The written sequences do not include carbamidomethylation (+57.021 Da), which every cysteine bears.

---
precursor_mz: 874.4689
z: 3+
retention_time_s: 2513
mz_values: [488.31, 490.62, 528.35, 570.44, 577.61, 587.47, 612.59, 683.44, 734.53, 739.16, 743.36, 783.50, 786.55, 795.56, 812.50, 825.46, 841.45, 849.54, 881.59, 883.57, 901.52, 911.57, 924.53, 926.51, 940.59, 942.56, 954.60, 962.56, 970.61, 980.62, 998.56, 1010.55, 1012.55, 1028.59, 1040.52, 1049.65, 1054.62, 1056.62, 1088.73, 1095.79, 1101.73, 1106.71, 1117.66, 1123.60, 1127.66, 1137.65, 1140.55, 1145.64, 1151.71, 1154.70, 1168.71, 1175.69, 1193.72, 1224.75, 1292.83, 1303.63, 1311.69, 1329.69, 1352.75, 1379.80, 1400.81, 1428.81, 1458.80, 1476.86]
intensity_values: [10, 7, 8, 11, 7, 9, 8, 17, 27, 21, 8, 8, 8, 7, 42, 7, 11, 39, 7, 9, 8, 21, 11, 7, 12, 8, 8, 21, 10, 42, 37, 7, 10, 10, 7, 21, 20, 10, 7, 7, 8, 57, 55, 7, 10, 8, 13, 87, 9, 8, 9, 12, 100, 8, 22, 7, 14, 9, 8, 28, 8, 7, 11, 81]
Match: NREGLLEVSFPSVSGSIDFVTLVR (very high, 99%)
Chemical formula: C117H189N31O37
Bond coverage: 14 of 23
Residues the ladder does not order: N1-L6, E7-V8, T21-R24
Peak annotations:
y11	1193.72
b10	1145.64
y14	1476.86
y10	1106.71
a10 or b21²⁺	1117.66
b9-H2O	980.62
b7 or y15²⁺	812.50
y7	849.54
b9	998.56
y13	1379.80
y6	734.53
y12	1292.83
y8	962.56
y14²⁺	739.16
b8	911.57
y9	1049.65
b6	683.44
b12-H2O	1311.69
y11-H2O	1175.69
b5 or y5-NH3	570.44
b10-H2O	1127.66
y4	488.31
b12	1329.69
y5	587.47
a8	883.57
b7-NH3	795.56
b13	1428.81
y10-H2O	1088.73

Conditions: Recorded for this sample: run type: fraction series; organism: Candidatus Nanohaloarchaeum antarcticus with Halorubrum lacusprofundi (enrichment co-culture); material: cells (whole cell protein extract); extract: SDS-PAGE gel slice, in-gel trypsin digest; fraction: gel slice below 52 kDa. The proteins were cleaved with trypsin. Measured on Orbitrap Fusion Lumos. The fragment scans are low resolution (about ±0.5 m/z).